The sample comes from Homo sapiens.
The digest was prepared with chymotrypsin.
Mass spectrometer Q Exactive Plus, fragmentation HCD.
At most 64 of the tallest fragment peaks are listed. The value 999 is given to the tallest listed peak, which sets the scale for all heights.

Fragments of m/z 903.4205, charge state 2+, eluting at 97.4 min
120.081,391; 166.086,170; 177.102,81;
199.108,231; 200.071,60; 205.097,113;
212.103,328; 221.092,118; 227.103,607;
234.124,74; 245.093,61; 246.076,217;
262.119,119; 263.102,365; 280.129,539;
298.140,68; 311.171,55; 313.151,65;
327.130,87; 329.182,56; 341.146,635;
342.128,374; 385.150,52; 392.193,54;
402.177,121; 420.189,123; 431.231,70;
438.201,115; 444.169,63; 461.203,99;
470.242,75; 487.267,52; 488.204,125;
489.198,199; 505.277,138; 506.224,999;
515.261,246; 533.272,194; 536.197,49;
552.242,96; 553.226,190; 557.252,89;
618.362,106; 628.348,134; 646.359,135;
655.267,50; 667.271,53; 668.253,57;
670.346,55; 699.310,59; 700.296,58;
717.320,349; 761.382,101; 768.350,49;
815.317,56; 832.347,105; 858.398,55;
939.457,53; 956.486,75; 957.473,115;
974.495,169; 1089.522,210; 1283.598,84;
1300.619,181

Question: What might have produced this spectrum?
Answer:
- GFGSALLDNVDPNPENF [high]

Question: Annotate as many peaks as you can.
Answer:
166.086,y1 +F
280.129,y2 +N
506.224,y4 +PE
717.320,y6 +PN
832.347,y7 +D
205.097,b2 +GF
262.119,b3 +G
420.189,b5 +SA
533.272,b6 +L
646.359,b7 +L
761.382,b8 +D
974.495,b10 +NV
1089.522,b11 +D
1300.619,b13 +PN
263.102,y2-NH3
489.198,y4-NH3
699.310,y6-H2O
700.296,y6-NH3
815.317,y7-NH3
402.177,b5-H2O
515.261,b6-H2O
628.348,b7-H2O
858.398,b9-NH3
956.486,b10-H2O
957.473,b10-NH3
1283.598,b13-NH3
177.102,a2
234.124,a3
392.193,a5
505.277,a6
618.362,a7
199.108,PE-CO internal
212.103,PN internal
227.103,PE internal
327.130,DPN internal
329.182,GSAL internal
341.146,NPE internal
438.201,PNPE internal
444.169,DNVD internal
552.242,PNPEN internal
120.081,F immonium

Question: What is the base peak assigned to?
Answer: m/z 506.224 is y4: the last 4 residues (PENF), charge 1+.